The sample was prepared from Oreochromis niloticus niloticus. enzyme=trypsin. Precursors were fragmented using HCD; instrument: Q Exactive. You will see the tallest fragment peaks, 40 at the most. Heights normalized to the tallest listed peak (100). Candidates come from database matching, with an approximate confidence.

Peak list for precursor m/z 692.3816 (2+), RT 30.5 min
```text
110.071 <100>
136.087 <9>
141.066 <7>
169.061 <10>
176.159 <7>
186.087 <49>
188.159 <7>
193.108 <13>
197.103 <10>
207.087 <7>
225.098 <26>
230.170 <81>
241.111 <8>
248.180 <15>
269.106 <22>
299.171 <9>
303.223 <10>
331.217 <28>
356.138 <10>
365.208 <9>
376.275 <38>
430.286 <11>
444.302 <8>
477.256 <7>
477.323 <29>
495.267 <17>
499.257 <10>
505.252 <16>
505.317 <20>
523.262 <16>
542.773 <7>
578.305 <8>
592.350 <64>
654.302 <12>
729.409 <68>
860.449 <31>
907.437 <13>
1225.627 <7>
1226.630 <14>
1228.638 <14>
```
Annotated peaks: y1 = 376.28, y2 = 477.32, y3 = 592.35, b1 = 331.22, b2 = 444.30, b6 = 907.44, a1 = 303.22, whole tag = 230.17
Suggested sequence: [+229.1629]-TLC[+57.0215]TSDTK[+229.1629], probability 98%
Modifications: a TMT 6/10/11-plex tag on the N-terminus, carbamidomethylation on C3 and a TMT 6/10/11-plex tag on K8
Calculated monoisotopic mass: 1382.7481 Da
Precursor mass error: +0.4 ppm
Neutral mass: 1382.749 Da
Peptide ends: one end was not made by the enzyme